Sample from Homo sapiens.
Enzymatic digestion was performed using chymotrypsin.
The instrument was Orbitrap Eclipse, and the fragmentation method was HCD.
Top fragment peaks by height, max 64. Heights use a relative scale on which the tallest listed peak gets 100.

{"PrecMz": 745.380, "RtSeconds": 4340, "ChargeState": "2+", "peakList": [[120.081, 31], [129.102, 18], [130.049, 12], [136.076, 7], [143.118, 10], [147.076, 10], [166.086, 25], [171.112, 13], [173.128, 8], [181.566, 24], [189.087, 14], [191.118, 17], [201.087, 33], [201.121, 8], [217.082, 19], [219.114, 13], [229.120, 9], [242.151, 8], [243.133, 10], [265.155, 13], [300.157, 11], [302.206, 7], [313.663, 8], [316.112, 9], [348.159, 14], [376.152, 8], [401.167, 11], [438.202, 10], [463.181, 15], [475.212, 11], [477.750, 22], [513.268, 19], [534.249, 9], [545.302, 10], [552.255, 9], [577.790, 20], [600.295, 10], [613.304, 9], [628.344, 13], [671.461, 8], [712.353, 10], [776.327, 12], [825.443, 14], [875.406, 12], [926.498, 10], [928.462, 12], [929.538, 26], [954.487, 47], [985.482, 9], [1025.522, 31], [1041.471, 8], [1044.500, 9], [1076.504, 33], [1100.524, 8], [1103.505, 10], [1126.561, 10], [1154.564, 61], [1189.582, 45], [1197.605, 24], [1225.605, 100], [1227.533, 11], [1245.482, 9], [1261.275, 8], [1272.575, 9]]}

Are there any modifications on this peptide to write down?
None to report.

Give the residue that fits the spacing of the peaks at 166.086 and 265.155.
The difference is 99.069, which corresponds to valine (V), residue mass 99.068.

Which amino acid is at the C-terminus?
The residue is phenylalanine (F).

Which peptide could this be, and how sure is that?
LSRPEELEAEAVF
Estimated confidence: firm, 99%

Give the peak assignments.
y1 166.09
y2 265.16
b2 201.12
b6 712.35
b7 825.44
b8 954.49
b8^2+ 477.75
b9 1025.52
b9^2+ 513.27
b10 1154.56
b10^2+ 577.79
b11 1225.61
b11^2+ 613.30
a2 173.13
a8 926.50
a11 1197.61
int EAV 300.16
int EAEA 401.17
immonium F 120.08

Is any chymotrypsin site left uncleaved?
The chain stayed uncut after L1 and L7, which makes 2.